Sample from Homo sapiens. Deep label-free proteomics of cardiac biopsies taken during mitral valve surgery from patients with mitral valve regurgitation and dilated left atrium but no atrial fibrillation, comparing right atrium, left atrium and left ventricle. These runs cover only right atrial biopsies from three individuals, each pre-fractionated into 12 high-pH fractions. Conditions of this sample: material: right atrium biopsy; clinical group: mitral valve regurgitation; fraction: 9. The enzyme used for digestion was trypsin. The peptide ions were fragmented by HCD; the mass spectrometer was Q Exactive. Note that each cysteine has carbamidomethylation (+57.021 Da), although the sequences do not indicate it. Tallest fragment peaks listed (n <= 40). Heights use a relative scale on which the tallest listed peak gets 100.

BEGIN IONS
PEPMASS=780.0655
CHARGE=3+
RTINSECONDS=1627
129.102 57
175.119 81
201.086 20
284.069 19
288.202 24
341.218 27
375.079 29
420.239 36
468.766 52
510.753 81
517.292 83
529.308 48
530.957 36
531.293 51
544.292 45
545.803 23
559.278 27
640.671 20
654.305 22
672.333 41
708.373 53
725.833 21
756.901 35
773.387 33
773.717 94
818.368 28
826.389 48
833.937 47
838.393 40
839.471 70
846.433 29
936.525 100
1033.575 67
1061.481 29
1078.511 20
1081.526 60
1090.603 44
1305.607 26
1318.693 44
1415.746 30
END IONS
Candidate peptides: {"VPASETSPGPPPMGPPPPSSKAPR": "90%"}
Mods: none
Molecular formula: C103H164N28O32S
Theoretical neutral mass: 2337.1787 Da
Explained intensity: 49%
Backbone bonds with an ion: 9 of 23
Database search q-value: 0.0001
Observed mass: 2337.175 Da
Residues whose order the peaks leave open: V1-S7, P8-G9, P12-M13, P17-P23
Annotated peaks: 175.119 [y1], 420.239 [y8²⁺], 468.766 [y9²⁺], 517.292 [y10²⁺], 545.803 [y11²⁺], 654.305 [b7-H2O], 708.373 [y14²⁺], 756.901 [y15²⁺], 826.389 [b9], 833.937 [y17²⁺], 839.471 [y8], 936.525 [y9], 1033.575 [y10], 1090.603 [y11], 1305.607 [b14], 1318.693 [y13], 1415.746 [y14]